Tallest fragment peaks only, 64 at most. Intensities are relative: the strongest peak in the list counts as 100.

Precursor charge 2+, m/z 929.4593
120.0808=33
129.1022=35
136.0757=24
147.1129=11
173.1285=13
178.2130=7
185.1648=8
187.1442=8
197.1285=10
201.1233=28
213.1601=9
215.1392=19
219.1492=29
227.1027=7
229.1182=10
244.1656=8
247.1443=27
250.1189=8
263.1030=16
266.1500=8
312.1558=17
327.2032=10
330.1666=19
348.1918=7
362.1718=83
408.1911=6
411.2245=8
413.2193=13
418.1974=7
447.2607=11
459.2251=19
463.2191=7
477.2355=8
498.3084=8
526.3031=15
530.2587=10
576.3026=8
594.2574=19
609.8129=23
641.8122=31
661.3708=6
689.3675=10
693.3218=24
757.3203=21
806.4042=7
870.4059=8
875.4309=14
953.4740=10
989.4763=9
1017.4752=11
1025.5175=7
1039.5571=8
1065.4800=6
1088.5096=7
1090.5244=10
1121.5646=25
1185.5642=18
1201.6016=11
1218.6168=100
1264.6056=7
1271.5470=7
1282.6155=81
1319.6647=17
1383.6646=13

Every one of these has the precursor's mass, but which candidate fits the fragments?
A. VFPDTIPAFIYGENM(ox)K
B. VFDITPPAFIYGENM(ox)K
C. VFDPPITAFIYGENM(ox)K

The peptide is VFDITPPAFIYGENM(ox)K (B).

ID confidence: 0.99
Interpreted peaks: 147.1129 = y1, 408.1911 = y3, 594.2574 = y5, 757.3203 = y6, 870.4059 = y7, 1017.4752 = y8, 1088.5096 = y9, 1185.5642 = y10, 1282.6155 = y11, 641.8122 = y11^2+, 1383.6646 = y12, 247.1443 = b2, 362.1718 = b3, 576.3026 = b5, 129.1022 = y1-18, 530.2587 = y5-64, 693.3218 = y6-64, 806.4042 = y7-64, 953.4740 = y8-64, 1121.5646 = y10-64, 1218.6168 = y11-64, 1264.6056 = y11-18, 609.8129 = y11-64^2+, 1319.6647 = y12-64, 219.1492 = a2, 187.1442 = internal-IT-28, 197.1285 = internal-IT-18, 201.1233 = internal-DI-28, 215.1392 = internal-IT, 229.1182 = internal-DI, 263.1030 = internal-FD, 266.1500 = internal-PPA, 312.1558 = internal-DIT-18, 330.1666 = internal-DIT, 413.2193 = internal-PPAF, 463.2191 = internal-IYGE, 477.2355 = internal-FDIT, 526.3031 = internal-PPAFI, 689.3675 = internal-PPAFIY, 120.0808 = imm F, 136.0757 = imm Y